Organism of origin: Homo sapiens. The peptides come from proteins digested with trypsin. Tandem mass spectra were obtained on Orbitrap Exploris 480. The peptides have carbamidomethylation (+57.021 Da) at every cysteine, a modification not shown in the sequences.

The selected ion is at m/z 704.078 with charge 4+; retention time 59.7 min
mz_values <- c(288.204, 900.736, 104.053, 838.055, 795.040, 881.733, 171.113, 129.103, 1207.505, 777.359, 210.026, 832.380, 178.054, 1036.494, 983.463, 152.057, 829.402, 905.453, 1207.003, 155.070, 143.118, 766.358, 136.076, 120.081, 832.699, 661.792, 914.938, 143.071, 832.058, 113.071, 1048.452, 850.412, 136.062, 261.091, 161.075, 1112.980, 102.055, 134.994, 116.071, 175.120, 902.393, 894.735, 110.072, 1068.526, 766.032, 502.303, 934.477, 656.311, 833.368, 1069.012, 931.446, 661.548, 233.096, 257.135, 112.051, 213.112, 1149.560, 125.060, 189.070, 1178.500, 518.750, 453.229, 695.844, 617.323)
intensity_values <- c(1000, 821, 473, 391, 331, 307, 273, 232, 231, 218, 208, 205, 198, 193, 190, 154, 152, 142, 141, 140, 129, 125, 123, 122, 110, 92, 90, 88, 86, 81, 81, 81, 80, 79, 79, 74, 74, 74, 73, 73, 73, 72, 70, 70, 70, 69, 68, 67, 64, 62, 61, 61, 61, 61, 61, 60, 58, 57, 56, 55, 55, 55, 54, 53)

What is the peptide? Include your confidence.
LGMESCGIHETTFNSIMKCDVDIR - 99%

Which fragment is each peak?
- imm(E), 102.055
- imm(M), 104.053
- imm(H), 110.072
- imm(F), 120.081
- a2, 143.118
- int(GM-CO), 161.075
- b2, 171.113
- y1, 175.120
- int(GM), 189.070
- int(ME-CO), 233.096
- int(ME), 261.091
- y2, 288.204
- y7²⁺, 453.229
- y4, 502.303
- y8²⁺, 518.750
- y5, 617.323
- y22⁴⁺, 661.548
- y19³⁺, 766.032
- y6, 777.359
- y20³⁺, 795.040
- y21³⁺, 838.055
- y14²⁺, 850.412
- y22³⁺, 881.733
- y23³⁺, 900.736
- y7, 905.453
- y15²⁺, 914.938
- y16²⁺, 983.463
- y8, 1036.494
- y18²⁺, 1068.526